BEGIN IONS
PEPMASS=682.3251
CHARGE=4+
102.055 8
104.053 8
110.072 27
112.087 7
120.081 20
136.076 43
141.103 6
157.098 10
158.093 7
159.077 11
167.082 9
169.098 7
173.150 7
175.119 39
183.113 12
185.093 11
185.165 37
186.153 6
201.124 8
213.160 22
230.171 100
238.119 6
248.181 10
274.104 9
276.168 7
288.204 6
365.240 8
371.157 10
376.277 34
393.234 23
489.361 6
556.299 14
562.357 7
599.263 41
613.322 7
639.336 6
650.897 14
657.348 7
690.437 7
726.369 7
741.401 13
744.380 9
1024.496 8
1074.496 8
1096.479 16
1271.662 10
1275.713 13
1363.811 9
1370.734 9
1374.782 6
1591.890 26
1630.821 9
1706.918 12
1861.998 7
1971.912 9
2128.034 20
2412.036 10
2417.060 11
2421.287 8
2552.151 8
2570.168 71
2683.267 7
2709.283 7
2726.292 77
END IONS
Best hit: [+229.1629]-YYTSASGDEMVSLK[+229.1629]DYC[+57.0215]TR + a sodium ion in place of a proton (+21.982 Da) (site open)
P(correct): 0.90
From protein: Heat shock protein HSP 90-alpha (HSP90AA1, P07900) | Location: 465-483 | Measured neutral mass: 2725.271 Da
Explained peaks:
immonium E	102.055
immonium M	104.053
immonium R-NH3	112.087
immonium Y	136.076
y1-NH3	158.093
y1	175.119
intact tag	230.171
y2	276.168
a1	365.240
b1	393.234
b2	556.299
y4	599.263
b3-H2O	639.336
b3	657.348
b4-H2O	726.369
b4	744.380
b8	1096.479
y8	1271.662
y9	1370.734
y11	1630.821
b15	2128.034
parent	2726.292

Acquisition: The sample under study is from Homo sapiens. Recorded for this sample: strain: iPSC line with NKX2-1 GFP and SFTPC tdTomato reporters; material: iPSC-derived alveolar epithelial type 2 cells; genotype: doxycycline-inducible KRAS G12D in AAVS1; extract: whole proteome; tmt mix: doxycycline vs vehicle. Protease for the digest: trypsin. Acquisition was done on Q Exactive HF-X. Fragment m/z values are singly charged equivalents where a charge could be assigned, and as recorded otherwise.